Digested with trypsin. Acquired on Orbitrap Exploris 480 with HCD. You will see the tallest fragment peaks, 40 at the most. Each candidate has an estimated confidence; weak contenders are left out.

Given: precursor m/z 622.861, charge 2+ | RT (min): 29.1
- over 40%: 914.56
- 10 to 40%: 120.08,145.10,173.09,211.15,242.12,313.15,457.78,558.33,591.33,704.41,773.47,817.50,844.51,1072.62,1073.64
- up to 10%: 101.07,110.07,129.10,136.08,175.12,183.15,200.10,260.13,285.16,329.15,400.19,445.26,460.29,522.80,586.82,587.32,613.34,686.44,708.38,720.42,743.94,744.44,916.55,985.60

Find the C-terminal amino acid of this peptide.
The residue is arginine (R).

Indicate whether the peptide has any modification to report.
Modifications to report: none.

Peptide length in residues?
The peptide has 12 residues.

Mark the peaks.
175.12 = y1, 460.29 = y4, 591.33 = y5, 704.41 = y6, 817.50 = y7, 914.56 = y8, 457.78 = y8²⁺, 985.60 = y9, 1072.62 = y10, 173.09 = b2, 260.13 = b3, 242.12 = b3-H2O, 313.15 = b4-H2O, 145.10 = a2, 183.15 = internal-PI-CO, 211.15 = internal-PI

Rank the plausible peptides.
TASAPIIMLTAR (99%)

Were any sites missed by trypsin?
Zero.

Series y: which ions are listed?
y1, y4, y5, y6, y7, y8, y9 and y10.

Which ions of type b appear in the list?
b2 and b3.